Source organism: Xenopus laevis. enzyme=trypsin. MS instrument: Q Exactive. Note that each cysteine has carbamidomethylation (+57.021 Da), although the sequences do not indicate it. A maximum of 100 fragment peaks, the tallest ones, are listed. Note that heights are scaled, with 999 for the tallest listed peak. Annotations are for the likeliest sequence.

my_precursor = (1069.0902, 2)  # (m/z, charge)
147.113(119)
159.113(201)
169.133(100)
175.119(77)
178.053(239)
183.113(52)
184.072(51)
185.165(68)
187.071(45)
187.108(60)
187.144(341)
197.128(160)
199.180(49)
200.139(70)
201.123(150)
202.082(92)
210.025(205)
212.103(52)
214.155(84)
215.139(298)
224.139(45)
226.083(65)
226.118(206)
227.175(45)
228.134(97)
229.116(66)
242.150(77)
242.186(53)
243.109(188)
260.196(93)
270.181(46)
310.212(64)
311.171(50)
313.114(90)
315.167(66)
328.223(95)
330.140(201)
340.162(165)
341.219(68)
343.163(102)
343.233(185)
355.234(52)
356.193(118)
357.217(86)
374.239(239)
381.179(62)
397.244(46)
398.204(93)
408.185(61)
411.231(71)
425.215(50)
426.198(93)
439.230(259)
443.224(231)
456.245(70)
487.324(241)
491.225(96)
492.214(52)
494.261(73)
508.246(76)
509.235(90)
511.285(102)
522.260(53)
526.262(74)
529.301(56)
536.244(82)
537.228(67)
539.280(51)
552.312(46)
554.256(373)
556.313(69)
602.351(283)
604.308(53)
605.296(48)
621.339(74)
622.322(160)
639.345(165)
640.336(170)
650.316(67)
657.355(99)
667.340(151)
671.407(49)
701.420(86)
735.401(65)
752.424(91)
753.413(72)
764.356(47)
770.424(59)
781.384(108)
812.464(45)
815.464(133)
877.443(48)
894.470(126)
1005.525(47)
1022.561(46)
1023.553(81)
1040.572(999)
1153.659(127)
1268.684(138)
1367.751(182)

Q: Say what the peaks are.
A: y1+ +K at 147.11, y2+ +L at 260.20, y3+ +N at 374.24, y4+ +I at 487.32, y5+ +D at 602.35, y6+ +V at 701.42, y7+ +N at 815.46, y9+ +PQ at 1040.57, y10+ +I at 1153.66, y11+ +D at 1268.68, y12+ +V at 1367.75, b2+ +TI at 215.14, b3+ +L at 328.22, b5+ +SN at 529.30, b6+ +Q at 657.36, y2-H2O+ at 242.19, y3-NH3+ at 357.22, y9-H2O+ at 1022.56, y9-NH3+ at 1023.55, b2-H2O+ at 197.13, b3-H2O+ at 310.21, b4-H2O+ at 397.24, b5-H2O+ at 511.29, b6-H2O+ at 639.35, b6-NH3+ at 640.34, b7-H2O+ at 752.42, b7-NH3+ at 753.41, a2+ at 187.14, internal LSN at 315.17, internal SNQ at 330.14, internal PQN at 340.16, internal QIV at 341.22, internal DIN at 343.16, internal NQI at 356.19, internal PQNV at 439.23, internal LSNQ at 443.22, internal QIVD at 456.25, internal PQNVD at 554.26, internal PQNVDI at 667.34

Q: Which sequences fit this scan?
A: TILSNQIVDIPQNVDINLK (good, 90%)

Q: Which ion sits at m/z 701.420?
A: The ion y6+ accounts for m/z 701.420: the last 6 residues (VDINLK), charge 1+.

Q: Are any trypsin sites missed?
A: No.

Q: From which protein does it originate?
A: Large ribosomal subunit protein uL6 (XELAEV_18008996mg, A0A974I0J7), residues 98 to 116; the same sequence is also encoded elsewhere (other genes: 1).